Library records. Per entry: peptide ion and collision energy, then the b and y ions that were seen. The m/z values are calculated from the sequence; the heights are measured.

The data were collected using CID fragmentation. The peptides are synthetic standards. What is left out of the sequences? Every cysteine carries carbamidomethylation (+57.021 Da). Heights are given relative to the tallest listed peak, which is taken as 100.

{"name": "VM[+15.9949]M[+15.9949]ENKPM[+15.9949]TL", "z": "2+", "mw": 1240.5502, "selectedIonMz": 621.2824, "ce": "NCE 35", "MZ": [233.150,247.111,303.170,360.191,380.185,383.167,394.146,431.694,477.238,498.230,505.211,523.189,555.735,571.748,605.333,637.232,719.376,765.327,848.418,862.380,995.454,1009.415,1110.463,1142.489], "abundance": [14.3,34.2,0.3,0.4,2.7,0.1,11.4,1.2,75.0,8.2,23.6,26.4,58.5,74.1,26.9,32.0,33.8,40.5,27.5,3.0,100.0,25.7,0.5,0.7], "label": ["y(2)","b(2)","y(5)²⁺","y(6)²⁺","y(3)","b(6)²⁺","b(3)","b(7)²⁺","y(4)","y(8)²⁺","b(8)²⁺","b(4)","b(9)²⁺","y(9)²⁺","y(5)","b(5)","y(6)","b(6)","y(7)","b(7)","y(8)","b(8)","b(9)","y(9)"]}

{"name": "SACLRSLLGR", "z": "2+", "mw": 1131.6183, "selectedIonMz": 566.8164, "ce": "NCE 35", "MZ": [159.076,175.119,232.140,273.174,294.650,319.107,338.166,345.224,351.224,394.708,407.767,432.191,451.250,458.309,479.761,487.782,523.300,545.341,588.292,675.324,701.442,788.408,814.526,901.492,958.514,974.556,1045.594], "abundance": [0.2,21.4,22.5,3.9,7.5,18.4,1.3,22.7,4.4,4.1,17.2,4.7,3.6,34.0,52.9,18.1,12.1,100.0,25.4,21.0,11.6,26.5,8.6,49.0,63.9,0.9,0.3], "label": ["b(2)","y(1)","y(2)","y(5)²⁺","b(5)²⁺","b(3)","b(6)²⁺","y(3)","y(6)²⁺","b(7)²⁺","y(7)²⁺","b(4)","b(8)²⁺","y(4)","b(9)²⁺","y(8)²⁺","y(9)²⁺","y(5)","b(5)","b(6)","y(6)","b(7)","y(7)","b(8)","b(9)","y(8)","y(9)"]}

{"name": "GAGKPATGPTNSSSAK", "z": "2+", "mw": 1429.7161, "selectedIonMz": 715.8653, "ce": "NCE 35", "MZ": [218.150,305.182,314.182,392.214,396.198,411.235,475.233,476.746,479.246,482.272,559.278,583.320,593.289,607.294,623.325,640.341,642.813,687.355,694.337,791.389,838.442,848.411,949.458,952.485,1020.496,1039.517,1117.548,1126.549,1284.618,1302.665,1373.702], "abundance": [0.8,0.5,2.3,3.2,1.1,1.3,1.3,1.3,0.7,6.1,7.8,9.1,2.9,1.0,6.5,26.5,5.0,17.9,7.6,9.2,0.7,17.7,6.1,0.5,1.4,0.5,100.0,1.4,4.1,2.3,0.6], "label": ["y(2)","y(3)","b(4)","y(4)","y(8)²⁺","b(5)","y(10)²⁺","b(11)²⁺","y(5)","b(6)","y(12)²⁺","b(7)","y(6)","b(14)²⁺","y(13)²⁺","b(8)","b(15)²⁺","y(15)²⁺","y(7)","y(8)","b(10)","y(9)","y(10)","b(11)","y(11)","b(12)","y(12)","b(13)","b(15)","y(14)","y(15)"]}

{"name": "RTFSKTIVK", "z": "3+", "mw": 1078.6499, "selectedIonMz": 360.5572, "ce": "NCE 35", "MZ": [147.113,180.136,203.116,230.660,246.181,258.156,294.708,310.679,338.224,359.265,405.224,411.758,417.745,460.313,462.282,467.279,492.257,588.408,620.352,675.440,721.399,822.508,834.483,923.556], "abundance": [58.3,2.8,0.7,18.3,43.8,14.5,6.9,10.9,14.7,4.6,38.6,2.5,28.4,100.0,6.3,49.0,85.7,7.7,66.6,4.0,4.3,0.7,0.6,0.1], "label": ["y(1)","y(3)²⁺","b(3)²⁺","y(4)²⁺","y(2)","b(2)","y(5)²⁺","b(5)²⁺","y(6)²⁺","y(3)","b(3)","y(7)²⁺","b(7)²⁺","y(4)","y(8)²⁺","b(8)²⁺","b(4)","y(5)","b(5)","y(6)","b(6)","y(7)","b(7)","y(8)"]}

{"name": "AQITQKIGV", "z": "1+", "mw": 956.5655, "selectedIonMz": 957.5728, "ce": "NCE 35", "MZ": [313.187,414.235,416.287,542.293,544.345,645.393,670.388,758.477,783.472,840.494,886.536], "abundance": [2.0,3.4,5.7,11.0,2.2,4.4,12.7,2.5,100.0,16.3,0.2], "label": ["b(3)","b(4)","y(4)","b(5)","y(5)","y(6)","b(6)","y(7)","b(7)","b(8)","y(8)"]}

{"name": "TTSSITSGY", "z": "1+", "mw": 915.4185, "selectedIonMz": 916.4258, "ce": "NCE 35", "MZ": [290.135,326.135,377.167,427.182,490.251,540.266,591.298,627.298,678.330,714.330,735.352,815.378], "abundance": [2.5,10.1,8.8,69.2,69.8,29.2,62.3,29.0,69.7,61.0,100.0,3.1], "label": ["b(3)","y(3)","b(4)","y(4)","b(5)","y(5)","b(6)","y(6)","b(7)","y(7)","b(8)","y(8)"]}

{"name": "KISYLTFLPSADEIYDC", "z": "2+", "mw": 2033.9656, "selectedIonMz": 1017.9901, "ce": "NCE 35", "MZ": [294.075,329.218,457.139,492.282,532.313,570.223,605.366,611.348,668.861,699.265,706.413,733.382,814.292,853.482,871.456,885.329,928.969,966.566,972.362,1063.619,1069.414,1150.651,1182.498,1221.688,1329.567,1336.715,1430.614,1465.757,1543.698,1578.841,1706.762,1741.905,1793.794,1856.932,1906.878], "abundance": [0.9,0.2,5.3,0.8,0.1,1.3,4.9,0.1,0.2,1.4,4.7,1.2,1.7,27.6,1.5,1.4,3.0,94.4,1.9,2.4,100.0,2.2,33.6,4.6,5.9,2.2,6.8,3.4,1.7,12.8,1.0,5.3,0.9,1.3,0.1], "label": ["y(2)","b(3)","y(3)","b(4)","b(9)²⁺","y(4)","b(5)","b(11)²⁺","b(12)²⁺","y(5)","b(6)","b(13)²⁺","y(6)","b(7)","b(15)²⁺","y(7)","b(16)²⁺","b(8)","y(8)","b(9)","y(9)","b(10)","y(10)","b(11)","y(11)","b(12)","y(12)","b(13)","y(13)","b(14)","y(14)","b(15)","y(15)","b(16)","y(16)"]}

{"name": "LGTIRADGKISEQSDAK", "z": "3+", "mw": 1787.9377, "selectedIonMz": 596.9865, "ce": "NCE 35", "MZ": [167.092,171.113,210.608,218.150,271.176,272.160,333.177,339.159,364.208,382.675,385.245,420.209,439.217,456.767,503.264,513.309,531.775,541.346,548.267,556.825,612.383,621.346,677.310,685.375,702.857,727.410,759.400,764.342,784.431,786.405,809.923,821.923,838.434,877.426,912.526,1005.521,1025.610,1062.543,1112.642,1241.685,1248.607,1369.743,1404.708], "abundance": [0.1,0.1,0.1,10.8,0.2,0.4,0.6,0.7,0.2,0.6,0.4,1.4,2.5,4.0,1.5,10.2,25.1,2.5,6.8,3.0,2.0,1.9,5.3,2.2,1.3,26.1,1.8,25.0,3.0,100.0,1.6,4.1,5.6,10.6,7.0,0.2,1.2,0.4,0.4,0.4,0.1,0.1,0.1], "label": ["y(3)²⁺","b(2)","y(4)²⁺","y(2)","b(5)²⁺","b(3)","y(3)","y(6)²⁺","b(7)²⁺","y(7)²⁺","b(4)","y(4)","y(8)²⁺","b(9)²⁺","y(9)²⁺","b(10)²⁺","y(10)²⁺","b(5)","y(5)","b(11)²⁺","b(6)","b(12)²⁺","y(6)","b(13)²⁺","y(13)²⁺","b(7)","y(14)²⁺","y(7)","b(8)","b(15)²⁺","y(15)²⁺","b(16)²⁺","y(16)²⁺","y(8)","b(9)","y(9)","b(10)","y(10)","b(11)","b(12)","y(12)","b(13)","y(13)"]}

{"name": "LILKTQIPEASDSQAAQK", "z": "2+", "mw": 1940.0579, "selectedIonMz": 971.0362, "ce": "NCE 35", "MZ": [275.171,340.259,346.208,417.246,453.220,468.354,545.304,554.342,566.267,569.402,622.810,632.336,655.372,686.839,697.461,737.363,747.363,798.436,801.410,810.545,834.395,857.952,897.983,905.432,907.598,914.494,1034.475,1036.640,1107.677,1131.528,1194.709,1244.612,1309.736,1372.670,1396.768,1473.718,1524.827,1595.864,1601.813,1666.901,1714.897,1794.960], "abundance": [0.1,1.2,1.0,1.4,0.9,2.0,0.6,0.1,2.1,4.7,0.2,9.4,0.7,0.1,7.2,0.3,2.1,0.6,9.9,41.3,5.7,13.0,1.5,5.0,3.6,1.2,1.5,2.4,2.8,100.0,1.3,14.2,6.5,5.0,0.5,15.1,1.0,1.7,0.9,1.8,0.4,0.3], "label": ["y(2)","b(3)","y(3)","y(4)","y(9)²⁺","b(4)","y(5)","b(10)²⁺","y(11)²⁺","b(5)","y(12)²⁺","y(6)","b(12)²⁺","y(13)²⁺","b(6)","y(14)²⁺","y(7)","b(15)²⁺","y(15)²⁺","b(7)","y(8)","y(16)²⁺","b(17)²⁺","y(9)","b(8)","y(17)²⁺","y(10)","b(9)","b(10)","y(11)","b(11)","y(12)","b(12)","y(13)","b(13)","y(14)","b(14)","b(15)","y(15)","b(16)","y(16)","b(17)"]}

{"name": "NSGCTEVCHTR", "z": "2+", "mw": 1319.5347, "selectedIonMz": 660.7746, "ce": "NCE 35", "MZ": [259.104,276.167,401.187,413.226,419.134,523.195,531.726,560.237,573.256,603.753,649.225,672.325,748.293,801.367,902.415,1045.383,1062.446,1119.467,1146.430,1206.499], "abundance": [6.3,34.3,3.1,20.1,4.4,7.2,34.7,69.4,100.0,60.9,7.6,33.6,4.2,35.2,60.9,20.2,19.2,12.1,17.3,1.5], "label": ["b(3)","y(2)","y(6)²⁺","y(3)","b(4)","b(9)²⁺","y(8)²⁺","y(9)²⁺","y(4)","y(10)²⁺","b(6)","y(5)","b(7)","y(6)","y(7)","b(9)","y(8)","y(9)","b(10)","y(10)"]}

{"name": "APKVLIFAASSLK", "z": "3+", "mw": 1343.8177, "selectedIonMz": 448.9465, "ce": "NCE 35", "MZ": [147.113,149.100,169.097,174.118,198.634,253.153,255.176,260.197,288.671,311.718,347.229,362.205,385.252,396.261,418.747,420.771,434.261,456.289,475.289,505.298,509.345,524.824,543.321,576.335,588.871,599.863,622.429,637.398,723.404,769.497,836.488,840.534,1085.635], "abundance": [4.9,0.2,1.5,0.2,1.3,2.0,2.0,2.7,22.9,31.3,6.7,100.0,55.9,2.6,10.6,97.1,37.0,2.7,0.5,70.8,22.1,3.4,3.4,60.4,6.4,4.1,61.7,3.5,40.1,13.5,0.4,0.6,0.2], "label": ["y(1)","b(3)²⁺","b(2)","y(3)²⁺","b(4)²⁺","y(5)²⁺","b(5)²⁺","y(2)","y(6)²⁺","b(6)²⁺","y(3)","y(7)²⁺","b(7)²⁺","b(4)","y(8)²⁺","b(8)²⁺","y(4)","b(9)²⁺","y(9)²⁺","y(5)","b(5)","y(10)²⁺","b(11)²⁺","y(6)","y(11)²⁺","b(12)²⁺","b(6)","y(12)²⁺","y(7)","b(7)","y(8)","b(8)","b(11)"]}

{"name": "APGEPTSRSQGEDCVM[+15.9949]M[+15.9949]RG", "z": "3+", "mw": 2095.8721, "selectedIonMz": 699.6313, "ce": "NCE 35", "MZ": [226.119,232.140,313.143,355.161,379.176,393.159,442.217,450.672,452.214,506.246,515.194,526.211,534.757,543.704,553.262,599.278,625.280,640.294,651.250,656.792,729.300,736.807,772.816,785.310,786.341,796.395,823.340,871.866,883.427,900.337,933.377,936.388,964.898,1011.427,1011.485,1013.425,1029.380,1068.507,1086.401,1197.549,1301.492,1312.576], "abundance": [0.8,0.2,0.2,13.0,0.3,0.4,0.2,0.4,0.3,1.1,0.3,1.9,0.4,0.7,0.6,3.1,2.2,0.2,1.2,9.5,0.6,1.0,1.2,4.1,3.6,0.3,2.5,100.0,0.2,2.4,6.9,3.8,25.9,0.7,0.7,1.1,0.4,0.5,0.9,0.2,0.1,0.1], "label": ["b(3)","y(2)","y(5)²⁺","b(4)","y(3)","y(6)²⁺","b(9)²⁺","y(7)²⁺","b(5)","b(10)²⁺","y(8)²⁺","y(4)","b(11)²⁺","y(9)²⁺","b(6)","b(12)²⁺","y(5)","b(7)","y(11)²⁺","b(13)²⁺","y(12)²⁺","b(14)²⁺","y(13)²⁺","y(6)","b(15)²⁺","b(8)","y(14)²⁺","y(15)²⁺","b(9)","y(7)","b(17)²⁺","y(16)²⁺","y(17)²⁺","b(18)²⁺","b(10)","y(18)²⁺","y(8)","b(11)","y(9)","b(12)","y(11)","b(13)"]}